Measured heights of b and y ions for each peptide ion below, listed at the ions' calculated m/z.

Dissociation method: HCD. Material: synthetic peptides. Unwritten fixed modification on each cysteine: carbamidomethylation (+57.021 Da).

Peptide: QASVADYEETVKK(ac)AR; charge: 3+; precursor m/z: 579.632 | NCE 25
175.119[1] "y1" | 200.103[5] "b2"
246.156[1] "y2" | 372.740[2] "y6^2"
437.261[3] "y7^2" | 501.783[3] "y8^2"
544.357[4] "y4" | 583.314[15] "y9^2"
640.828[34] "y10^2" | 643.425[1] "y5"
676.346[100] "y11^2" | 725.880[12] "y12^2"
744.473[2] "y6" | 769.396[41] "y13^2"
804.915[9] "y14^2" | 873.515[2] "y7"
1002.558[1] "y8"

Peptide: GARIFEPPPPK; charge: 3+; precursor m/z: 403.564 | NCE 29
129.066[2] "b2" | 147.113[10] "y1"
219.639[9] "y4^2" | 244.166[30] "y2"
268.166[59] "y5^2" | 273.163[4] "b5^2"
285.167[17] "b3" | 337.685[5] "b6^2"
341.218[94] "y3" | 386.211[11] "b7^2"
398.251[17] "b4" | 434.737[3] "b8^2"
438.271[100] "y4" | 483.264[1] "b9^2"
535.324[61] "y5" | 540.814[2] "y9^2"
545.319[49] "b5" | 664.366[1] "y6"
674.362[93] "b6" | 771.415[4] "b7"

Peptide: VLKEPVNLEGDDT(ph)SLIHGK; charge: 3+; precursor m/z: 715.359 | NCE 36
147.113[9] "y1" | 204.134[37] "y2"
213.160[13] "b2" | 341.193[100] "y3"
390.734[5] "b7^2" | 454.277[35] "y4"
470.297[35] "b4" | 567.350[21] "b5"
654.393[25] "y6" | 666.419[14] "b6"
780.461[26] "b7" | 950.434[7] "y8"
1122.483[20] "y10"

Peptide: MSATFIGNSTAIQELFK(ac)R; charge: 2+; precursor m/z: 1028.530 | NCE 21
175.119[19] "y1" | 219.080[1] "b2"
290.117[3] "b3" | 345.224[20] "y2"
391.165[11] "b4" | 492.293[32] "y3"
538.233[21] "b5" | 605.377[13] "y4"
651.317[33] "b6" | 708.339[7] "b7"
734.420[19] "y5" | 759.917[5] "y13^2"
822.381[10] "b8" | 833.452[14] "y14^2"
862.478[51] "y6" | 883.975[13] "y15^2"
909.413[10] "b9" | 919.494[10] "y16^2"
963.010[3] "y17^2" | 975.562[24] "y7"
1046.599[24] "y8" | 1081.498[8] "b11"
1147.647[27] "y9" | 1194.582[13] "b12"
1234.679[27] "y10" | 1322.641[5] "b13"
1348.722[20] "y11" | 1405.743[100] "y12"
1451.683[4] "b14" | 1518.828[30] "y13"
1564.768[7] "b15" | 1665.896[8] "y14"
1711.836[2] "b16" | 1881.942[2] "b17"

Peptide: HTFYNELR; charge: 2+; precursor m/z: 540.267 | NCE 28
175.119[10] "y1" | 239.114[56] "b2"
288.203[33] "y2" | 386.182[2] "b3"
694.352[23] "y5" | 792.331[11] "b6"
841.420[100] "y6" | 942.468[96] "y7"

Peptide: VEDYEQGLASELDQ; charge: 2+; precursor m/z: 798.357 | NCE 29
147.076[69] "y1" | 229.118[10] "b2"
262.103[100] "y2" | 344.145[16] "b3"
375.187[26] "y3" | 591.262[20] "y5"
636.251[7] "b5" | 662.299[28] "y6"
832.405[8] "y8" | 934.415[21] "b8"
1005.452[18] "b9"